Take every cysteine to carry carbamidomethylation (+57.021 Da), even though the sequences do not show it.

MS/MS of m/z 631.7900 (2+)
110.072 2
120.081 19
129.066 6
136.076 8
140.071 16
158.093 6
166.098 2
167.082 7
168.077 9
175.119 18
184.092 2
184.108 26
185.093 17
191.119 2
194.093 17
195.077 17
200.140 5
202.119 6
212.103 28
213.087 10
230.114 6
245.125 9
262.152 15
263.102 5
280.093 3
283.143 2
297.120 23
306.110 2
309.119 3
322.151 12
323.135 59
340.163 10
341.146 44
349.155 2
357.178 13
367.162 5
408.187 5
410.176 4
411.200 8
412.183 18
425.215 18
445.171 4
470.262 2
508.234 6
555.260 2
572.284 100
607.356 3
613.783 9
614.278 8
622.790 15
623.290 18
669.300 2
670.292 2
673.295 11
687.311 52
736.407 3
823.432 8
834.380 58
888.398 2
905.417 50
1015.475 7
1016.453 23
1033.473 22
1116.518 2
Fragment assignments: 175.119 = y1 +R, 262.152 = y2 +S, 425.215 = y3 +Y, 572.284 = y4 +F, 687.311 = y5 +D, 834.380 = y6 +F, 905.417 = y7 +A, 1033.473 = y8 +Q, 230.114 = b2 +QT, 158.093 = y1-NH3, 245.125 = y2-NH3, 408.187 = y3-NH3, 555.260 = y4-NH3, 669.300 = y5-H2O, 888.398 = y7-NH3, 1016.453 = y8-NH3, 508.234 = y8-H2O++, 1116.518 = y9-H2O, 212.103 = b2-H2O, 213.087 = b2-NH3, 340.163 = b3-H2O, 341.146 = b3-NH3, 411.200 = b4-H2O, 412.183 = b4-NH3, 673.295 = b6-H2O, 202.119 = a2, 622.790 = precursor-H2O++, 263.102 = int(FD), 120.081 = immonium F, 136.076 = immonium Y, 623.290 = precursor-H2O++ M+1
ID: QTQAFDFYSR (0.90)
Mods: none | Source protein: Phenazine biosynthesis-like domain-containing protein (PBLD, P30039) | Location: 207-216 | Protein's organism: Homo sapiens | Precursor neutral mass: 1261.565 Da | Order not fixed by the main ion series: Q1-T2

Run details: The sample derives from Homo sapiens. The fragments were produced by HCD.